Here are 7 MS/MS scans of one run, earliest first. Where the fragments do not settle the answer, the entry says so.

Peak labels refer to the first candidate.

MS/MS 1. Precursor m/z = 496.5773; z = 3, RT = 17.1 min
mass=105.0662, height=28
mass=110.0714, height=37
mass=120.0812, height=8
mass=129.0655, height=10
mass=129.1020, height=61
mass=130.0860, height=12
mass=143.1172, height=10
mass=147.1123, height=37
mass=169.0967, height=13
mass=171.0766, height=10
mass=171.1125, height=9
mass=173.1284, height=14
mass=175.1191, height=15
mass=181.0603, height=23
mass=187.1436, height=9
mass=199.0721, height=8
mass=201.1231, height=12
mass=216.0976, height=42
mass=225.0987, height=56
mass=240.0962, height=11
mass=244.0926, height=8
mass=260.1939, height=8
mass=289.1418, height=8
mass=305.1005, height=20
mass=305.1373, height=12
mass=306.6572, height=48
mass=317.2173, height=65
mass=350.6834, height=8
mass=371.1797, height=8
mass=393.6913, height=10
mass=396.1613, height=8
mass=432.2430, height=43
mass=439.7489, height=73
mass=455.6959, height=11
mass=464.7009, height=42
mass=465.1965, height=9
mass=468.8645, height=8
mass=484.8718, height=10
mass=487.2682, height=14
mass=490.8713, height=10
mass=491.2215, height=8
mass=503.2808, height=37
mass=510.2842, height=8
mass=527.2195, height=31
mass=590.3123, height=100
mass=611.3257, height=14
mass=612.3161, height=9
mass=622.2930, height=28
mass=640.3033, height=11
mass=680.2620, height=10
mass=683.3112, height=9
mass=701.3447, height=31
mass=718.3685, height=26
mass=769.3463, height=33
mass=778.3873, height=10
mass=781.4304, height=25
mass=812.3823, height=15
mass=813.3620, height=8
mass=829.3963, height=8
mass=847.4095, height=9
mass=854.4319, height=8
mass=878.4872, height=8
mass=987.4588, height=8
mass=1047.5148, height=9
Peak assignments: y1 at 147.1123, y2 at 260.1939, y3 at 317.2173, y4 at 432.2430, y5 at 503.2808, y6 at 590.3123, y7 at 718.3685, y8 at 847.4095, b2 at 216.0976, b5 at 527.2195, b6 at 640.3033, b7 at 769.3463, y1-H2O at 129.1020, y1-NH3 at 130.0860, y7-NH3 at 701.3447, y7-H2O(2+) at 350.6834, y8-H2O at 829.3963, b2-NH3 at 199.0721, b6-H2O at 622.2930, int(GL-CO) at 143.1172, int(GL) at 171.1125, int(SI-CO) at 173.1284, int(SI) at 201.1231, int(SH) at 225.0987, int(ADG) at 244.0926, imm. H at 110.0714
Match: SQSHSIEQSADGLK at M+1 (0.99)
Backbone bonds with an ion: 10 of 13
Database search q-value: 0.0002

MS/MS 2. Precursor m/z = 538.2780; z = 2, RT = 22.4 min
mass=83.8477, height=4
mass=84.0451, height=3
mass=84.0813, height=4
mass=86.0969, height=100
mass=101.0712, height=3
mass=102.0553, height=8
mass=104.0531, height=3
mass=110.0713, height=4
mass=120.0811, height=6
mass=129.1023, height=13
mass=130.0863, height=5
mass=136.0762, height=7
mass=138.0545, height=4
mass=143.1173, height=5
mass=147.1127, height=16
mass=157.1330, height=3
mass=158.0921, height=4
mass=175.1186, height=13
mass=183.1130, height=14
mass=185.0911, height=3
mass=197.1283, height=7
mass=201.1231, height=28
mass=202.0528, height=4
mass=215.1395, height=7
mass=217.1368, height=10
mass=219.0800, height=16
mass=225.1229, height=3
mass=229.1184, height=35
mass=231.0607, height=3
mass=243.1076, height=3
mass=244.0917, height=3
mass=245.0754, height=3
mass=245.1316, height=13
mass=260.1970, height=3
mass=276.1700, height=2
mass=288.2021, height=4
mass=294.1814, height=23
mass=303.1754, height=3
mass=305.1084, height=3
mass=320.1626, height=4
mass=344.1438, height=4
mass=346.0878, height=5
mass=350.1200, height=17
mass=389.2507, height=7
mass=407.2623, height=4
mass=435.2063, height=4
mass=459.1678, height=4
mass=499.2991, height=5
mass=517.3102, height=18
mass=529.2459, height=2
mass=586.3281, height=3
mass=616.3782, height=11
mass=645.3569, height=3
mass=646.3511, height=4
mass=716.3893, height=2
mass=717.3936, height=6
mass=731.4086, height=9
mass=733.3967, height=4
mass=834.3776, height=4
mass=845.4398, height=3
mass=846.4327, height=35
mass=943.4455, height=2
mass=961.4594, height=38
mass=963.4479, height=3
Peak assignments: y1 at 175.1186, y2 at 288.2021, y3 at 389.2507, y4 at 517.3102, y5 at 616.3782, y6 at 731.4086, y7 at 846.4327, y8 at 961.4594, b2 at 229.1184, b3 at 344.1438, b4 at 459.1678, y1-NH3 at 158.0921, y4-H2O at 499.2991, y8-H2O at 943.4455, a2 at 201.1231, int(TI-H2O) at 197.1283, int(TI) at 215.1395, int(DD) at 231.0607, int(DDD) at 346.0878, imm. Q-NH3 at 84.0451, imm. L/I at 86.0969, imm. Q at 101.0712
Match: IDDDVQTIR at M+1 (0.99)
Backbone bonds with an ion: 8 of 8
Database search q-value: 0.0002

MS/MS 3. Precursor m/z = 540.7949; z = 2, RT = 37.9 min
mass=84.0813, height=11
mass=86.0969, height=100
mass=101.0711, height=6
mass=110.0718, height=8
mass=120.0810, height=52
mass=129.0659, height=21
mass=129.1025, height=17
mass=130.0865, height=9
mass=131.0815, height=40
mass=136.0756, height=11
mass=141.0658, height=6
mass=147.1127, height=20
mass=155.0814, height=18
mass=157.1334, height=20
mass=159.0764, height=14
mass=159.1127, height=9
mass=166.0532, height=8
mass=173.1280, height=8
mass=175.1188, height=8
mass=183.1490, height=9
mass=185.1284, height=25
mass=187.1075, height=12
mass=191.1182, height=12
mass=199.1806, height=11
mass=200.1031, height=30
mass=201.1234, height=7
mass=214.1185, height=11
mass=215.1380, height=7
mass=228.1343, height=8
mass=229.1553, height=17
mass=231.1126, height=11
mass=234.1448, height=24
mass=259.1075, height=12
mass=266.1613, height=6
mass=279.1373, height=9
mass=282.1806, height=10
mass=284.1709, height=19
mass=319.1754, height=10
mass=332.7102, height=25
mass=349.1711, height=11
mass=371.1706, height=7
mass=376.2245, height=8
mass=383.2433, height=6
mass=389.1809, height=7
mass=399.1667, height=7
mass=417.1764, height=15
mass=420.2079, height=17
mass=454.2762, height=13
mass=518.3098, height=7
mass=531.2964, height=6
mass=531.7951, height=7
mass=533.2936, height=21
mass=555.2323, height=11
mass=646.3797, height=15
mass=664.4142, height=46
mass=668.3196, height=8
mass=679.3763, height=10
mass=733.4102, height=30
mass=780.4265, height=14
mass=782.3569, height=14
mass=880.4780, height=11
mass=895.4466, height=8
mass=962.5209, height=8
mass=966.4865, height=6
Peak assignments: y1 at 147.1127, y2 at 234.1448, y3 at 349.1711, y4 at 420.2079, y5 at 533.2936, y6 at 646.3797, y7 at 733.4102, y8 at 880.4780, b2 at 129.0659, b3 at 200.1031, y1-H2O at 129.1025, y1-NH3 at 130.0865, a2 at 101.0711, imm. K-NH3 at 84.0813, imm. L/I at 86.0969, imm. F at 120.0810
Match: AGAFSIIADSK at M+1 (0.99)
Backbone bonds with an ion: 9 of 10
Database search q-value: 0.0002

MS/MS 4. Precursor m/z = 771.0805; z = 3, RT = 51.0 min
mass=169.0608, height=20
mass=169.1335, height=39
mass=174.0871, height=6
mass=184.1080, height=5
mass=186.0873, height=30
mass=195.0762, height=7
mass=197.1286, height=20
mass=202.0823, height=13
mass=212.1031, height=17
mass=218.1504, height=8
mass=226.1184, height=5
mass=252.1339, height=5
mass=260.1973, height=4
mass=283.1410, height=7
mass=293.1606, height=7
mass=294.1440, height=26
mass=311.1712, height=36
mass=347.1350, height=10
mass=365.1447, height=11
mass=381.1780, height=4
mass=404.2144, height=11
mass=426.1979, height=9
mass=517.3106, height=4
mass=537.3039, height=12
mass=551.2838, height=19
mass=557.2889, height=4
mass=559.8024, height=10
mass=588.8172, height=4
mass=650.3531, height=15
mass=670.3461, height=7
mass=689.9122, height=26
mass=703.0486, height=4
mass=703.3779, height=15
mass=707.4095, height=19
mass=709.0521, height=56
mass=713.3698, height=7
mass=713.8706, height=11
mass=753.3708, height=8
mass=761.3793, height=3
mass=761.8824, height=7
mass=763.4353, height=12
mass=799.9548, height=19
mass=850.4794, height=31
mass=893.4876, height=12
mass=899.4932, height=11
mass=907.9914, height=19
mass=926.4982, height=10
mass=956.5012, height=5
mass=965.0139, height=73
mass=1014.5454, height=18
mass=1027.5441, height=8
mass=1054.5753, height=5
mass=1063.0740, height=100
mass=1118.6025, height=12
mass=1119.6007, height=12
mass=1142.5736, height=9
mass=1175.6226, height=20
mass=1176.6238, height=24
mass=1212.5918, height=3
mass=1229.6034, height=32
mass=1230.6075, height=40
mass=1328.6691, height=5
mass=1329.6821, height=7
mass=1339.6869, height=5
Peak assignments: y5 at 517.3106, y7 at 703.3779, y9 at 899.4932, y13(2+) at 689.9122, y15(2+) at 799.9548, y16(2+) at 850.4794, y17(2+) at 907.9914, y18(2+) at 965.0139, y19(2+) at 1014.5454, y20(2+) at 1063.0740, y20(3+) at 709.0521, b2 at 186.0873, b3 at 283.1410, y18-NH3(2+) at 956.5012, b2-NH3 at 169.0608, int(PVN) at 311.1712, int(PVND) at 426.1979
Match: GQPVNDTGYPIRIPVGEATLGR at M+1 (0.90)
Backbone bonds with an ion: 10 of 21
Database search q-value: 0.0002

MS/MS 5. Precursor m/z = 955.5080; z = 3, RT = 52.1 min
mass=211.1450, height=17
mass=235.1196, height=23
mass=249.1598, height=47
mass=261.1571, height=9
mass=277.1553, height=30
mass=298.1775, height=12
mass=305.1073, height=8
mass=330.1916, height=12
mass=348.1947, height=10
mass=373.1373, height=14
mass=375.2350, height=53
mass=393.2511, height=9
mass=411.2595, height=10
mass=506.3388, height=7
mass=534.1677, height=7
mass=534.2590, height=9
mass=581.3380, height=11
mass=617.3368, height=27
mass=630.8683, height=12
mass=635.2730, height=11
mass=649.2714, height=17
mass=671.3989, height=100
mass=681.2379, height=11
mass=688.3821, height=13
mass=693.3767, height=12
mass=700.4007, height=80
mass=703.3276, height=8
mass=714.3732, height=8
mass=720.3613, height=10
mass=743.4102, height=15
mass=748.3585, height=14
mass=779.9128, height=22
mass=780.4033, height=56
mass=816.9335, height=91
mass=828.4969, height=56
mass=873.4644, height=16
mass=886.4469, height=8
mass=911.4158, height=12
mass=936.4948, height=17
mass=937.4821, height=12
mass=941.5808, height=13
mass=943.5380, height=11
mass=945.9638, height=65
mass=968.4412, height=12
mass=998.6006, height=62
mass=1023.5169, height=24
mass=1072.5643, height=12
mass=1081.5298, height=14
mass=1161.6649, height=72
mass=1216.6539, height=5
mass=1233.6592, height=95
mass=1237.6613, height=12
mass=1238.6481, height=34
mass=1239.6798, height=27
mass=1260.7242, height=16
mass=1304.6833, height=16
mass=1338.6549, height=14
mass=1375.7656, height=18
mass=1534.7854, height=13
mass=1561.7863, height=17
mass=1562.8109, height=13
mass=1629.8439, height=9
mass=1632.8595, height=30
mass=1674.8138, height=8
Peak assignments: y6 at 780.4033, y8 at 936.4948, y9 at 1023.5169, y11 at 1233.6592, y11(2+) at 617.3368, y12 at 1304.6833, y15 at 1632.8595, y15(2+) at 816.9335, b6 at 743.4102, b8 at 943.5380, b9 at 1072.5643, b14(2+) at 779.9128, b15 at 1629.8439, y11-NH3 at 1216.6539, y13-H2O(2+) at 700.4007, b13-H2O(2+) at 714.3732, int(PIS) at 298.1775
Match: KMQELITVEGTTNLAPISGVPEEHIR at M+2 (0.90)
Backbone bonds with an ion: 9 of 25
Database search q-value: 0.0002

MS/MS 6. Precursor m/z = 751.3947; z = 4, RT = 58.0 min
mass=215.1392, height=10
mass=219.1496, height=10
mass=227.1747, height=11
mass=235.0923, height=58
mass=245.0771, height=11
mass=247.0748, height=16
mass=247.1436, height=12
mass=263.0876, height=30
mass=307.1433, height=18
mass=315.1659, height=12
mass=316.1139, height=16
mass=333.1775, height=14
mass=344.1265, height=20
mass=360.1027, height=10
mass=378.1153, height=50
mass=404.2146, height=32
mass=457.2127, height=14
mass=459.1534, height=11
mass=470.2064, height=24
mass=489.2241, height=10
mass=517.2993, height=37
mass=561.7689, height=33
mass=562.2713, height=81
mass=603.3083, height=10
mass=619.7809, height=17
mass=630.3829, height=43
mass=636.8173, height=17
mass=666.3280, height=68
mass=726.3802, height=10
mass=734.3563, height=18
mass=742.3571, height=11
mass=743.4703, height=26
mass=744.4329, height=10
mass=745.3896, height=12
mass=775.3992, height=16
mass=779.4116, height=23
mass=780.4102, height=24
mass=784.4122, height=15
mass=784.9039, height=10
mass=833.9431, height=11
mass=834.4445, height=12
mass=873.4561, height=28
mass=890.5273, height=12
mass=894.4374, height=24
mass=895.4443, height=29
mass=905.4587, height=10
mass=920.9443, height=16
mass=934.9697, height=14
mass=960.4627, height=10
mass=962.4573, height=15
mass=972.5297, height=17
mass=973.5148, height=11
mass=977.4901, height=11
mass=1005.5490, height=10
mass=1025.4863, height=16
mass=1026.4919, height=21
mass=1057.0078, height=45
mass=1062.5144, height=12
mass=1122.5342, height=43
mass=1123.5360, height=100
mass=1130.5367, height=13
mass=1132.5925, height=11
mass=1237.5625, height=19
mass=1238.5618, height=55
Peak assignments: y3 at 333.1775, y4 at 404.2146, y5 at 517.2993, y6 at 630.3829, y7 at 743.4703, y8 at 890.5273, y9 at 1005.5490, b2 at 247.1436, b15(2+) at 784.4122, b16(2+) at 833.9431, b18(2+) at 934.9697, b20(2+) at 1057.0078, b21(2+) at 1130.5367, y3-H2O at 315.1659, b15-H2O(2+) at 775.3992, a2 at 219.1496, int(DED) at 360.1027, b16(2+) isotope at 834.4445
Match: VFEGKPD[Dehydrated]GKPNTTLTVSDEDFLLLAEGK (0.15); or VFEGKPDGKPNT[Dehydrated]TLTVSDEDFLLLAEGK (0.05); or VFEGKPDGKPNTT[Dehydrated]LTVSDEDFLLLAEGK (0.05); or VFEGKPDGKPNTTLT[Dehydrated]VSDEDFLLLAEGK (0.05); or none of these (0.70)

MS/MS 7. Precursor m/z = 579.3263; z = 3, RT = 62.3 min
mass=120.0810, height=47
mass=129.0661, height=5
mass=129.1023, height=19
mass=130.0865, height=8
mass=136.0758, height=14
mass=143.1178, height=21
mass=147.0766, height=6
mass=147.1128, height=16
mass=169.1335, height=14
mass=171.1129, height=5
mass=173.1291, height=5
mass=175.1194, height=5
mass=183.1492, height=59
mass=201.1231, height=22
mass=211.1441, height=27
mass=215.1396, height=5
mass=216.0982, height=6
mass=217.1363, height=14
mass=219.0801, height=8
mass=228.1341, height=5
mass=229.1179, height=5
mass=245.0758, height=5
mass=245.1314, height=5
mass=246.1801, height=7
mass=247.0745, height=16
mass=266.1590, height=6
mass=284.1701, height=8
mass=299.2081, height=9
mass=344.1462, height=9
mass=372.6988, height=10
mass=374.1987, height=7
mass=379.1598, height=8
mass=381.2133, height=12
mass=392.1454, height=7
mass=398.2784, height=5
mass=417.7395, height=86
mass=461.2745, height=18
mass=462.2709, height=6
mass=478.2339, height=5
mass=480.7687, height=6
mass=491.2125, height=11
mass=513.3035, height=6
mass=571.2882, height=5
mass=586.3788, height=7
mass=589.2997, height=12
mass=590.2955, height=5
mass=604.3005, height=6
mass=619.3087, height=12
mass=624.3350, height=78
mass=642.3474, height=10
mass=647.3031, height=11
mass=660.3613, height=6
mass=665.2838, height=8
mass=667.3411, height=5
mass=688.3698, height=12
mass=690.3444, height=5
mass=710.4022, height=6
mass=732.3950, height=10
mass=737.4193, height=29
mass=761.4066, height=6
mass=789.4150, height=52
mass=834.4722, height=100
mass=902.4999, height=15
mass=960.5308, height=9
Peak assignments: y1 at 147.1128, y2 at 246.1801, y4 at 461.2745, y5 at 624.3350, y6 at 737.4193, y7 at 834.4722, y7(2+) at 417.7395, b1 at 171.1129, b2 at 299.2081, b3 at 398.2784, b4 at 513.3035, b5 at 642.3474, b6 at 789.4150, b7 at 902.4999, y1-H2O at 129.1023, y1-NH3 at 130.0865, a1 at 143.1178, int(LP-CO) at 183.1492, int(LP) at 211.1441, int(SQ) at 216.0982, int(QV) at 228.1341, int(DE) at 245.0758, int(VDE) at 344.1462, int(YSQ) at 379.1598, int(DEF) at 392.1454, int(VDEF) at 491.2125, int(PIYSQ) at 589.2997, int(PIYSQV) at 688.3698, imm. F at 120.0810, imm. Y at 136.0758
Match: [Carbamidomethyl]-LKVDEFLPIYSQVK (0.85); or none of these (0.15)
Backbone bonds with an ion: 12 of 13
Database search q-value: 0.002

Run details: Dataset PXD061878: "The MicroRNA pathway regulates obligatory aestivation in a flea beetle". The material is from Psylliodes chrysocephalus. Sample conditions: material: whole body, adult females (pool of 4). Cleaved with trypsin. Tandem mass spectra were obtained on Q Exactive by means of HCD fragmentation.